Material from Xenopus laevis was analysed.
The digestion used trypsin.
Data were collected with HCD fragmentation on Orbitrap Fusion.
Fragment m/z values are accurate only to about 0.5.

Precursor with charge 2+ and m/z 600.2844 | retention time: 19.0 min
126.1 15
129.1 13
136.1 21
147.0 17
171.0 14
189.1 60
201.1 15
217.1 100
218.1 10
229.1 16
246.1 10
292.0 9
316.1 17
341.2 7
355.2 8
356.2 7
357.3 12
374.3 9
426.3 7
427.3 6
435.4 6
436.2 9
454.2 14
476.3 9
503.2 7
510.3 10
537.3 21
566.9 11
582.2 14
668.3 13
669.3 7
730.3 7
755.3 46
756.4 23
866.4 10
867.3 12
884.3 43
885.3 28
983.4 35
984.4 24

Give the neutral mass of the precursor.
Computed: 1198.554 Da. Method: (m/z − 1.00728) × 2.

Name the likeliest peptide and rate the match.
SEVESMYQVK - 99%

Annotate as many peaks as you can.
y1-H2O 129.1
imm. Y 136.1
y1 147.0
a2 189.1
b2 217.1
y2-NH3 229.1
y2 246.1
b3 316.1
y3 374.3
y4 537.3
y5 668.3
y6 755.3
y6 M+1 756.4
y7-H2O 866.4
y7-NH3 867.3
y7 884.3
y7 M+1 885.3
y8 983.4
y8 M+1 984.4

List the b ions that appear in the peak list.
b2 and b3.

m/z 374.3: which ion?
m/z 374.3 is y3: the last 3 residues (QVK), charge 1+.